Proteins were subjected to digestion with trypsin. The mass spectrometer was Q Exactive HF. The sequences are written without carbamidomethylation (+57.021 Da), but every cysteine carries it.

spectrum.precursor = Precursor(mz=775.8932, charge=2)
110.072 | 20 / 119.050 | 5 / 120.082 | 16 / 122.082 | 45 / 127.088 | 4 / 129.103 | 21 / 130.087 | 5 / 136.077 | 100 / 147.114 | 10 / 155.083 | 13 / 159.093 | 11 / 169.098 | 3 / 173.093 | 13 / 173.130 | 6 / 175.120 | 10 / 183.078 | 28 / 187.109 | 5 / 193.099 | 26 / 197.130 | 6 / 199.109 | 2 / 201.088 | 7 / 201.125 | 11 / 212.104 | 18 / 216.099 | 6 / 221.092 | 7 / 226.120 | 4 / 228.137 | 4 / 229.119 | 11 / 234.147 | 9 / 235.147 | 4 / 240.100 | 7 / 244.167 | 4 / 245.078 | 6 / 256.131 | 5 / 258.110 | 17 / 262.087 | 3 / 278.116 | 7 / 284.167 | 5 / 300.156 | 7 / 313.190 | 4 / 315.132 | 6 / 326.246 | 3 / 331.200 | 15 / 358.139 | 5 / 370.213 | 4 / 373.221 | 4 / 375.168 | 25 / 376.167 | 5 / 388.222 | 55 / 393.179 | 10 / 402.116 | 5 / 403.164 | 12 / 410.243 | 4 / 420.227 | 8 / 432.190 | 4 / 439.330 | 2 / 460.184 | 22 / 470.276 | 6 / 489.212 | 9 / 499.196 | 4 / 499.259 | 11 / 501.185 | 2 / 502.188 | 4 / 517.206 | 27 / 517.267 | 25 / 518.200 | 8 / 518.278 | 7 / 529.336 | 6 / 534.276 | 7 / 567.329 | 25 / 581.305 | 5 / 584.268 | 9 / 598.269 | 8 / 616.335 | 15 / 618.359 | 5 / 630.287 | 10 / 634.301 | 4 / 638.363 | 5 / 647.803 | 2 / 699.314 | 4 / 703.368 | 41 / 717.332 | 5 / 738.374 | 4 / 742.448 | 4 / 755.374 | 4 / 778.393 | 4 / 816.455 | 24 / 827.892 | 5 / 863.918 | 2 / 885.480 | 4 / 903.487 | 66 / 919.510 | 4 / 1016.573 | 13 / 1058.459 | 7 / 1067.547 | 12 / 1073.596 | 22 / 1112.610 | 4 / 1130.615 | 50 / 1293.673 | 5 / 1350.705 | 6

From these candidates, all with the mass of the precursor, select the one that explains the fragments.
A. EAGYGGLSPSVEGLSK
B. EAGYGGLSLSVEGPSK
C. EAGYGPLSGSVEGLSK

B

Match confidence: 99%
Annotated peaks: 127.088 (internal GP-CO), 129.103 (y1-H2O), 130.087 (y1-NH3), 136.077 (imm. Y), 147.114 (y1), 155.083 (internal GP), 169.098 (internal SV-H2O), 173.093 (a2), 173.130 (internal LS-CO), 183.078 (b2-H2O), 187.109 (internal SV), 193.099 (internal GY-CO), 201.088 (b2), 201.125 (internal LS), 221.092 (internal GY), 228.137 (internal GGL), 229.119 (internal VE), 234.147 (y2), 240.100 (b3-H2O), 258.110 (b3), 278.116 (internal GYG), 313.190 (y3-H2O), 331.200 (y3), 370.213 (y4-H2O), 388.222 (y4), 403.164 (b4-H2O), 460.184 (b5-H2O), 499.259 (y5-H2O), 517.206 (b6-H2O), 517.267 (y5), 616.335 (y6), 630.287 (b7-H2O), 703.368 (y7), 717.332 (b8-H2O), 816.455 (y8), 885.480 (y9-H2O), 903.487 (y9), 1016.573 (y10), 1073.596 (y11), 1112.610 (y12-H2O), 1130.615 (y12), 1293.673 (y13), 1350.705 (y14)